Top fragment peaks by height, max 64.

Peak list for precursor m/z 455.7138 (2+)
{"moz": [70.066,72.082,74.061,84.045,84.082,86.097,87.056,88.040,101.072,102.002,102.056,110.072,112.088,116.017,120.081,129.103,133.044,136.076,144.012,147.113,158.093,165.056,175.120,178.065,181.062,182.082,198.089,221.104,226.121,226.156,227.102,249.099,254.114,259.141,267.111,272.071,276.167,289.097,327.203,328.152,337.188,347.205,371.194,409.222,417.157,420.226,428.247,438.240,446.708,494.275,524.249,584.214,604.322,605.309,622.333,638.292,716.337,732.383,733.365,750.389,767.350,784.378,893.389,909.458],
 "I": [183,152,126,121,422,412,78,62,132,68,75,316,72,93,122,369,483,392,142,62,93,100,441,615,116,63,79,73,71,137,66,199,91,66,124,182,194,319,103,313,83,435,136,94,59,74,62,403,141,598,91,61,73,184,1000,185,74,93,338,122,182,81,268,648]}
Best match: C[+57.0215]QQFATR (0.99)
PTMs: carbamidomethylation on C1 | Formula: C37H59N13O12S | Theoretical neutral mass: 909.4127 Da | Precursor error: +0.4 ppm | Share of listed intensity explained: 42% | Order not fixed by the main ion series: none
Fragment matches:
  175.12 y1
  276.17 y2
  347.21 y3
  494.28 y4
  622.33 y5
  750.39 y6
  289.10 b2
  417.16 b3
  158.09 y1-NH3
  259.14 y2-NH3
  604.32 y5-H2O
  605.31 y5-NH3
  732.38 y6-H2O
  733.37 y6-NH3
  272.07 b2-NH3
  133.04 a1
  446.71 p-H2O++
  74.06 immonium T
  84.05 immonium Q-NH3
  101.07 immonium Q
  112.09 immonium R-NH3
  120.08 immonium F

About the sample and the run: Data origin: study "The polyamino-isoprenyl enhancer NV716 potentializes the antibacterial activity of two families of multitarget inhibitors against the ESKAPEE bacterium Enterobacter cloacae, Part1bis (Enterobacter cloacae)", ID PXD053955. The biological source of the sample is Enterobacter cloacae. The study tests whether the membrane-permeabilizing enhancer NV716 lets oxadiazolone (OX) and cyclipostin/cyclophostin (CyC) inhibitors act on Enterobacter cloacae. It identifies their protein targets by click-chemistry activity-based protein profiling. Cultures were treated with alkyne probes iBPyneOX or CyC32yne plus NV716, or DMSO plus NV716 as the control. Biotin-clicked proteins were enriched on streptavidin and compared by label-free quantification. Conditions of this sample: strain: ATCC 23355; material: cell lysate; extract: streptavidin enrichment of click-labelled proteins. The sample was digested using trypsin. The mass spectrometer was Q Exactive Plus. Peaks come from MaxQuant's processed lists, in which most multiply charged fragments are given as 1+.